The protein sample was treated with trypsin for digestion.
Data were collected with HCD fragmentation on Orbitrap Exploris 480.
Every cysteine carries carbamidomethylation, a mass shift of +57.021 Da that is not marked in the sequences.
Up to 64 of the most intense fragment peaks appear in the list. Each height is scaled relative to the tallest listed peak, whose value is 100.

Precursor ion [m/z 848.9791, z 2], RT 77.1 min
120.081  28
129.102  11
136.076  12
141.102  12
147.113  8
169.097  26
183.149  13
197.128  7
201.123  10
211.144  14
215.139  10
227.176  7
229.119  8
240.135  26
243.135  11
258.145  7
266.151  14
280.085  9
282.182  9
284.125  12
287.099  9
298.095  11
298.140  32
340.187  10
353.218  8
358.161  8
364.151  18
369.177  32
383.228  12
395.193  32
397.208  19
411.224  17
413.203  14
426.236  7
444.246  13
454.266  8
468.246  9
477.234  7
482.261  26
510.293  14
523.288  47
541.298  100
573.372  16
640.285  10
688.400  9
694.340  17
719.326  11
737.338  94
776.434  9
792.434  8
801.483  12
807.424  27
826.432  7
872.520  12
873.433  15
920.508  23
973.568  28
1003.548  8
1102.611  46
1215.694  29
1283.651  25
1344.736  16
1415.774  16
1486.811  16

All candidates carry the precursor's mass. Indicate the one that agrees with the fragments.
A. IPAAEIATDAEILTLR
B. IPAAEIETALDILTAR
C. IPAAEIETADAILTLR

Candidate B: IPAAEIETALDILTAR. Matched b and y ions per candidate: 10 for A, 15 for B and 13 for C.

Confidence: 0.99
Fragment ions: a2 183.149 | b2 211.144 | int. PAA 240.135 | b3 282.182 | b4 353.218 | int. PAAE 369.177 | a5 454.266 | b5 482.261 | y5 573.372 | y6 688.400 | y15^2+ 792.434 | y7 801.483 | b8-18 807.424 | y8 872.520 | y9 973.568 | y10 1102.611 | y11 1215.694 | y12 1344.736 | y13 1415.774 | y14 1486.811